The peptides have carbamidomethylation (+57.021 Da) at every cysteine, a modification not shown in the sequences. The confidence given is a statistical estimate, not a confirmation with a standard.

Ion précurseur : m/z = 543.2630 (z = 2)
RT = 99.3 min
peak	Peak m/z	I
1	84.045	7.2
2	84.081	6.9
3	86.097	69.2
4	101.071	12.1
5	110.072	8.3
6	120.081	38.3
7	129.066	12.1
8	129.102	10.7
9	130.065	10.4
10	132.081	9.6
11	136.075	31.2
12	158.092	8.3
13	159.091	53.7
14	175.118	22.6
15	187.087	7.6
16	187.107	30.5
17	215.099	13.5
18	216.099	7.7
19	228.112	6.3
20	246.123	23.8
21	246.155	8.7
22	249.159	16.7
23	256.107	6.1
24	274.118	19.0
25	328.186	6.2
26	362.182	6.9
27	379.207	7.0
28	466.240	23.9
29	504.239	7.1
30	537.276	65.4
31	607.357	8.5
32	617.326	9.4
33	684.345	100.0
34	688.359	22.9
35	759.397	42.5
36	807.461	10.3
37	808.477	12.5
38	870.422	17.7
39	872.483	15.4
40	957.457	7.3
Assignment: GASWFASFGR
Estimated confidence: secure, 99%
Competing matches: none
Modified residues: none | Elemental formula: C51H68N14O13 | Error: +2.2 ppm | Explained intensity: 54% | Bonds covered: 7 of 9 | From protein: NADH dehydrogenase [ubiquinone] flavoprotein 1, mitochondrial (MEDL_44865, A0A8S3TEM8) | Position in protein: 22-31 | Observed mass: 1084.511 Da | Order not fixed by the main ion series: G1-A2, F8-G9
Peak assignments:
| m/z | ion |
|---|---|
| 684.345 | y6 |
| 537.276 | y5 |
| 159.091 | W immonium |
| 120.081 | F immonium |
| 466.240 | y4 |
| 246.123 | internal-SW-28 |
| 175.118 | y1 |
| 274.118 | internal-SW |
| 870.422 | y7 |
| 129.066 | b2 |
| 101.071 | a2 |
| 158.092 | y1-17 |
| 216.099 | b3 |
| 957.457 | y8 |
| 379.207 | y3 |
| 362.182 | y3-17 |
| 256.107 | internal-SW-18 |

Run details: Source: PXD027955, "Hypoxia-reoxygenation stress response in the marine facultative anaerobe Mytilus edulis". Derived from Mytilus edulis. The sample: material: digestive gland mitochondria; extract: phosphoprotein enrichment; treatment: normoxic control. Digestion of the proteins employed trypsin. Instrument used: Q Exactive.